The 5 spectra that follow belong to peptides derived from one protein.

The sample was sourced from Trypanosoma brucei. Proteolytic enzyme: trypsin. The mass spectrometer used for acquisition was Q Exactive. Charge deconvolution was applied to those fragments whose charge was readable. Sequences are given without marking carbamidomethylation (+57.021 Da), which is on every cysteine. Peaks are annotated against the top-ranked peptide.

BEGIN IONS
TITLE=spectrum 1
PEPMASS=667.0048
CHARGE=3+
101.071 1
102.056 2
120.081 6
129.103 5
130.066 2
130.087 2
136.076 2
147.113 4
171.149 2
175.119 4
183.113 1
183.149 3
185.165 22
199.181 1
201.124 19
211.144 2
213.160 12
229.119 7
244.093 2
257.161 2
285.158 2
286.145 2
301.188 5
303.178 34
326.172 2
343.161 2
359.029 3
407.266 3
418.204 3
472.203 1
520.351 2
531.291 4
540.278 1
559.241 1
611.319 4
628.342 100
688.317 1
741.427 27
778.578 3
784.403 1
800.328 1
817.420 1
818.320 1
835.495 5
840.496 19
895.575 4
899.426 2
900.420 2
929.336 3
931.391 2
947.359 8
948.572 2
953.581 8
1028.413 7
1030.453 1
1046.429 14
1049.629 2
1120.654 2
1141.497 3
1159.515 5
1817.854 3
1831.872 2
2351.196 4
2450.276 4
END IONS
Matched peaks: 175.119: y(1), 303.178: y(2), 418.204: y(3), 531.291: y(4), 628.342: y(5), 741.427: y(6), 840.496: y(7), 953.581: y(8), 229.119: b(2), 343.161: b(4), 472.203: b(5), 559.241: b(6), 947.359: b(10), 1046.429: b(11), 1159.515: b(12), 611.319: y(5)-NH3, 1028.413: b(11)-H2O, 1141.497: b(12)-H2O, 201.124: a(2), 183.149: internal IP-CO, 185.165: internal VL-CO, 211.144: internal IP, 213.160: internal VL, 244.093: internal DQ, 326.172: internal PLD, 101.071: immonium Q, 102.056: immonium E
Suggested sequence: DLGGESDDTGVLVIPLDQR [confident, 99%]

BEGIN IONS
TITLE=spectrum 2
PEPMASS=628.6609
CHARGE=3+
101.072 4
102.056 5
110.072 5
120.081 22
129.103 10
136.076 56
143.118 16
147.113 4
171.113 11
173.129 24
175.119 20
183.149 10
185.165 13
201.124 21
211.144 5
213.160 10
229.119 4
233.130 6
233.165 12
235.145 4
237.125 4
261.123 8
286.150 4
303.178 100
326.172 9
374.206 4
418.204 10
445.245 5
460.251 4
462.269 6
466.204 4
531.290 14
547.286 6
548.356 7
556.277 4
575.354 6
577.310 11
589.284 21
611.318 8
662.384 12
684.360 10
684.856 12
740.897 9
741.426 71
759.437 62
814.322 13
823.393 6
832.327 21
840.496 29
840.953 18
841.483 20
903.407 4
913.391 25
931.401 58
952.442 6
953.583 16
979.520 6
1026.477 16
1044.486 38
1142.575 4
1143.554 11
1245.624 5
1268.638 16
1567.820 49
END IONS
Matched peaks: 175.119: y(1), 303.178: y(2), 418.204: y(3), 531.290: y(4), 741.426: y(6), 840.496: y(7), 953.583: y(8), 171.113: b(2), 832.327: b(9), 931.401: b(10), 1044.486: b(11), 1143.554: b(12), 286.150: y(2)-NH3, 611.318: y(5)-NH3, 814.322: b(9)-H2O, 913.391: b(10)-H2O, 1026.477: b(11)-H2O, 143.118: a(2), 903.407: a(10), 183.149: internal IP-CO, 185.165: internal VL-CO, 201.124: internal LD-CO, 211.144: internal IP, 213.160: internal VL, 229.119: internal LD, 326.172: internal PLD, 101.072: immonium Q, 102.056: immonium E
Suggested sequence: LGGESDDTGVLVIPLDQR [confident, 99%]

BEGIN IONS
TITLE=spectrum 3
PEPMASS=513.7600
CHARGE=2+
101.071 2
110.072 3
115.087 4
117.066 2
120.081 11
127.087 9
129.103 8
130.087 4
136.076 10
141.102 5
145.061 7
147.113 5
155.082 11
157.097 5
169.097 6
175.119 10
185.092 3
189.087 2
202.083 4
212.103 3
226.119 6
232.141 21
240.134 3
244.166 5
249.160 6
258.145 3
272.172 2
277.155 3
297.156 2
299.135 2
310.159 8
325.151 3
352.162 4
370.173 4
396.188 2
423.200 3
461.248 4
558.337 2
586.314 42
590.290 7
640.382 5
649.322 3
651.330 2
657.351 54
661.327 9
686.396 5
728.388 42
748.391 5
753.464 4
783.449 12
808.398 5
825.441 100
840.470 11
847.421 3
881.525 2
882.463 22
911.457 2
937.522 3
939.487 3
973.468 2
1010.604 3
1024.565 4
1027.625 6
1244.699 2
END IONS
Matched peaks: 175.119: y(1), 232.141: y(2), 586.314: y(3), 657.351: y(4), 728.388: y(5), 825.441: y(6), 882.463: y(7), 939.487: y(8), 145.061: b(2), 202.083: b(3), 299.135: b(4), 370.173: b(5), 352.162: b(5)-H2O, 423.200: b(6)-H2O, 117.066: a(2), 127.087: internal GP-CO, 141.102: internal PA-CO, 155.082: internal GP, 169.097: internal PA, 212.103: internal GGP, 226.119: internal GPA, 240.134: internal PAA, 297.156: internal GPAA, 651.330: internal PAAK(+226.08)G
Suggested sequence: SGGPAAK(+226.08)GR [fairly confident, 90%]

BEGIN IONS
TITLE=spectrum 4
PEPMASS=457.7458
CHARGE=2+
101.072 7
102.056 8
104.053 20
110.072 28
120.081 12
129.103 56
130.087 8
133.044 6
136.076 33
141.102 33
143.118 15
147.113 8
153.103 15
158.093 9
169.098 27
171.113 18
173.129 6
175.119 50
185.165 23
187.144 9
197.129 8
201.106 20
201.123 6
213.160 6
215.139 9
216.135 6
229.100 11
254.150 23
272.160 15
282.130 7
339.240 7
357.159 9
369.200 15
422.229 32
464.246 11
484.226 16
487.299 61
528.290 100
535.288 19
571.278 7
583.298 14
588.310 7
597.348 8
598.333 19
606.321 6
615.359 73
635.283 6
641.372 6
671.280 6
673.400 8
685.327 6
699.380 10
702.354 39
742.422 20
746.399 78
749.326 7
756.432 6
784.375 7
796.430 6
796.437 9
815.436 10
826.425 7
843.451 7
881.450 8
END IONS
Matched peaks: 175.119: y(1), 487.299: y(5), 615.359: y(6), 746.399: y(7), 843.451: y(8), 422.229: y(8)^2, 169.098: b(2), 158.093: y(1)-NH3, 598.333: y(6)-NH3, 826.425: y(8)-NH3, 282.130: b(3)-H2O, 141.102: a(2), 357.159: internal PMQ, 101.072: immonium Q, 104.053: immonium M
Suggested sequence: APMQGAALR [confident, 99%]

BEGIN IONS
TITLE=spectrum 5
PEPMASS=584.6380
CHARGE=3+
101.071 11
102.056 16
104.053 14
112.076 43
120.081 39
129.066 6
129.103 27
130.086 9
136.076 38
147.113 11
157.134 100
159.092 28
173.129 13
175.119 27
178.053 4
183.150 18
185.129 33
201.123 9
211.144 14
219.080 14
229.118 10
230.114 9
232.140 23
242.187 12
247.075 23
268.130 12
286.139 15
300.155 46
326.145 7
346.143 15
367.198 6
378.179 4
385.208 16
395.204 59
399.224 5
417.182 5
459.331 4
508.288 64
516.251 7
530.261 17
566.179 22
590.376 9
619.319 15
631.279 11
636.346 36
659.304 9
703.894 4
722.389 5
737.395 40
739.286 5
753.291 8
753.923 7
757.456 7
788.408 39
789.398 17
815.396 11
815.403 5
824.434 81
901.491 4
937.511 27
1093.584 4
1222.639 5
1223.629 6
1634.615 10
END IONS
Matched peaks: 175.119: y(1), 232.140: y(2), 395.204: y(3), 508.288: y(4), 636.346: y(5), 737.395: y(6), 937.511: y(8), 1222.639: y(10), 185.129: b(2), 300.155: b(3), 530.261: b(5), 659.304: b(6), 815.396: b(7), 789.398: b(14)^2, 378.179: y(3)-NH3, 619.319: y(5)-NH3, 157.134: a(2), 173.129: internal LS-CO, 201.123: internal LS, 219.080: internal DM-CO, 229.118: internal LD, 230.114: internal TQ, 247.075: internal DM, 268.130: internal EK(+27.99)-H2O, 286.139: internal EK(+27.99), 346.143: internal DMV, 367.198: internal VEK(+27.99)-H2O, 385.208: internal VEK(+27.99), 399.224: internal EK(+27.99)L, 516.251: internal MVEK(+27.99), 101.071: immonium Q, 102.056: immonium E, 104.053: immonium M, 136.076: immonium Y
Suggested sequence: ALDMVEK(+27.99)LSTQLYGR [fairly confident, 90%]

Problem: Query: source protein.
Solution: Sodium stibogluconate resistance protein (Tb07.27E10.660, Q57ZF5).

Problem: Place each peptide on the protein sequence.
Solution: DLGGESDDTGVLVIPLDQR (100-118), LGGESDDTGVLVIPLDQR (101-118), SGGPAAKGR (308-316), APMQGAALR (354-362), ALDMVEKLSTQLYGR (453-467).

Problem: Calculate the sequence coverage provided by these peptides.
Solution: 52 of 498 residues (10%).